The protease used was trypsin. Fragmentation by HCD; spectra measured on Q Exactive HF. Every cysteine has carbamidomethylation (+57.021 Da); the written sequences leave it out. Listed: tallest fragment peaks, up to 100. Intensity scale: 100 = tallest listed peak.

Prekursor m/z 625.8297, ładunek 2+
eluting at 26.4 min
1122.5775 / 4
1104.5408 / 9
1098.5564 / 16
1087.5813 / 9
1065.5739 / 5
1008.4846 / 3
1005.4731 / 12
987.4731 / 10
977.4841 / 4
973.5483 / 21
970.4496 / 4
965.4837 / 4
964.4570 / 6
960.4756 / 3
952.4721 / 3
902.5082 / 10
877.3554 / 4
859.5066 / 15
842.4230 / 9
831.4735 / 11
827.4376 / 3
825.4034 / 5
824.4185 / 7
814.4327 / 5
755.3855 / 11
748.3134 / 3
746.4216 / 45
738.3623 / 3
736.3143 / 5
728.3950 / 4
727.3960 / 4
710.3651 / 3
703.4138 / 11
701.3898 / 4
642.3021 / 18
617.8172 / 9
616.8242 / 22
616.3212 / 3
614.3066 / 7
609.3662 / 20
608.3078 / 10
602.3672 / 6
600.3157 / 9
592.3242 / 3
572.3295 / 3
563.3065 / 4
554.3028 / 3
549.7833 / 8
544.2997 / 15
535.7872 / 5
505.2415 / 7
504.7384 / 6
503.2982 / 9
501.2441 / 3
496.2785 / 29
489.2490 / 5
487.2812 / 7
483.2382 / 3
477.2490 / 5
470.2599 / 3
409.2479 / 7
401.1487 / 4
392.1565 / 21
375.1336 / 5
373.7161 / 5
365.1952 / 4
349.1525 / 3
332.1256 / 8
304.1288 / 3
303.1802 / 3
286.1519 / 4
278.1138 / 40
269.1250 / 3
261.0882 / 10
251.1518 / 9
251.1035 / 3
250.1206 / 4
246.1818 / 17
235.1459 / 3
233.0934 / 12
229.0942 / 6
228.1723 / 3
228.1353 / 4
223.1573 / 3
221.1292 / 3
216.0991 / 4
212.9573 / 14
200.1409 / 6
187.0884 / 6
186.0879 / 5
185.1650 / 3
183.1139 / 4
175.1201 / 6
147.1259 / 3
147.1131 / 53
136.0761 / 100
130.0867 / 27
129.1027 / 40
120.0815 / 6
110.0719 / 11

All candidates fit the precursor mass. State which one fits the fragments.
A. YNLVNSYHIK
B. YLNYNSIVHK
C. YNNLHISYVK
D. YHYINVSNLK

Selected: C, YNNLHISYVK. Matched b and y fragment ions: 7 for A, 4 for B, 20 for C and 4 for D.

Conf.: firm
Fragment assignments: 110.0719 (H immonium) | 129.1027 (y1-H2O) | 130.0867 (y1-NH3) | 136.0761 (Y immonium) | 147.1131 (y1) | 200.1409 (internal-NL-CO) | 223.1573 (internal-LH-CO) | 228.1353 (internal-NL) | 228.1723 (y2-H2O) | 229.0942 (internal-NN) | 233.0934 (internal-SY-H2O) | 246.1818 (y2) | 250.1206 (a2) | 251.1035 (internal-SY) | 251.1518 (internal-LH) | 261.0882 (b2-NH3) | 278.1138 (b2) | 365.1952 (internal-NLH) | 373.7161 (y6^2) | 375.1336 (b3-NH3) | 392.1565 (b3) | 409.2479 (y3) | 477.2490 (a4) | 487.2812 (y8^2) | 496.2785 (y4) | 501.2441 (internal-HISY) | 505.2415 (b4) | 535.7872 (y9-NH3^2) | 544.2997 (y9^2) | 609.3662 (y5) | 614.3066 (a5) | 616.8242 (precursor-H2O^2) | 642.3021 (b5) | 738.3623 (b6-NH3) | 746.4216 (y6) | 755.3855 (b6) | 842.4230 (b7) | 859.5066 (y7) | 973.5483 (y8) | 977.4841 (a8) | 987.4731 (b8-H2O) | 1005.4731 (b8) | 1087.5813 (y9) | 1104.5408 (b9)